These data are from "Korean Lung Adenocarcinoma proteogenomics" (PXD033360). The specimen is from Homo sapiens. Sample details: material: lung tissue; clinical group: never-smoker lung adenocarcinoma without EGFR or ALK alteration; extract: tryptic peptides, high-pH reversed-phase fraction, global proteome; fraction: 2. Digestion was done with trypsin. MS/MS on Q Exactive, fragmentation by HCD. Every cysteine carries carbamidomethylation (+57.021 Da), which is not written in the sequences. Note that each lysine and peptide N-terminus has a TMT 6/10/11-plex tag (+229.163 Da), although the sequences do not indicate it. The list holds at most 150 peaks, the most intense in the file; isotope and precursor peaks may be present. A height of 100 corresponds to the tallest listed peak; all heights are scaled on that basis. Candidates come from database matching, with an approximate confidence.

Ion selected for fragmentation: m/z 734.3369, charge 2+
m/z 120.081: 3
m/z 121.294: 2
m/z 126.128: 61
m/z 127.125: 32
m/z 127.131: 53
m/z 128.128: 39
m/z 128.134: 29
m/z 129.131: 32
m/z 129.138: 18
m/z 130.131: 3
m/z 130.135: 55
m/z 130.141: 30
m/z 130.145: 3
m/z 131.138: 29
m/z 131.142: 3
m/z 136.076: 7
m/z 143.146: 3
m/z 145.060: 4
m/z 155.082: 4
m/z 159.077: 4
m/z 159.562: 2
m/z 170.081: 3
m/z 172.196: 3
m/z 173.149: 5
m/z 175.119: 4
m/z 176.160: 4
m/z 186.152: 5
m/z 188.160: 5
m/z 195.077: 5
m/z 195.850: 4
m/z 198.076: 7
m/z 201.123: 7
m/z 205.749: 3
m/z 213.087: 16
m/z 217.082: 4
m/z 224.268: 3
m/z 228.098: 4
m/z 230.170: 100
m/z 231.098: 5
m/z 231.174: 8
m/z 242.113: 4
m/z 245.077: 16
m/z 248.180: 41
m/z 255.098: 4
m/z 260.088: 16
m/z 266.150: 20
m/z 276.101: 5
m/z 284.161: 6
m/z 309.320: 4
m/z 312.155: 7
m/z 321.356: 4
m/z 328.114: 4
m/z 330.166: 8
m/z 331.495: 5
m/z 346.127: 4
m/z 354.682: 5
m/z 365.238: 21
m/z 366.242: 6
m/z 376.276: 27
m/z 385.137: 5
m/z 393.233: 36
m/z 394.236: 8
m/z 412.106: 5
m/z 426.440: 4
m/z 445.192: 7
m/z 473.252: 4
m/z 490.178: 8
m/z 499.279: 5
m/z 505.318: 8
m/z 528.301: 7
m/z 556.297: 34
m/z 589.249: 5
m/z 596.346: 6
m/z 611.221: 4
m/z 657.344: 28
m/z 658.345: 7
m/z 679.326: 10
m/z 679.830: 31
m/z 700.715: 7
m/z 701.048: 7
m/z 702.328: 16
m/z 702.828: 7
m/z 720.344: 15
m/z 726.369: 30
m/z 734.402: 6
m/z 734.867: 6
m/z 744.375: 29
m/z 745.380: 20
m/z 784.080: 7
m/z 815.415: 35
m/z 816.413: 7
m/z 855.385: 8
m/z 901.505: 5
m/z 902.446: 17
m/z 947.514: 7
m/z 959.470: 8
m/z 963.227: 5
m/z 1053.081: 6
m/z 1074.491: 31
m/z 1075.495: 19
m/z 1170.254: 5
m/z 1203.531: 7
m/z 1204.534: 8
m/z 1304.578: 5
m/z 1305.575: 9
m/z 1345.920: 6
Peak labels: reporter ion (126.128) | reporter ion (127.125) | reporter ion (127.131) | reporter ion (128.128) | reporter ion (128.134) | reporter ion (129.131) | reporter ion (129.138) | reporter ion (130.131) | reporter ion (130.135) | reporter ion (130.141) | reporter ion (130.145) | reporter ion (131.138) | reporter ion (131.142) | imm. Y (136.076) | y2-CH4SO (201.123) | intact tag (230.170) | intact tag 13C (231.174) | int(SGD) (260.088) | y3-CH4SO (330.166) | a1 (365.238) | a1 13C (366.242) | b1 (393.233) | b1 13C (394.236) | y4-CH4SO (445.192) | a2 (528.301) | b2 (556.297) | y6-CH4SO (589.249) | b3 (657.344) | b3 13C (658.345) | prec-CH4SO++ (702.328) | prec-CH4SO++ 13C (702.828) | b4-H2O (726.369) | b4 (744.375) | b4 13C (745.380) | b5 (815.415) | b5 13C (816.413) | b6 (902.446) | b7 (959.470) | b8 (1074.491) | b8 13C (1075.495) | b9 (1203.531) | b9 13C (1204.534)
Potential peptides:
1) YYTSASGDEM[Oxidation]V	0.90
Chemical formula: C60[13C]4H95N12[15N]O24S
Error: +10.5 ppm
Matched intensity: 67%
Protein match: Heat shock protein HSP 90-alpha (HSP90AA1, P07900)
Measured neutral mass: 1466.659 Da
Residues whose order the peaks leave open: M10-V11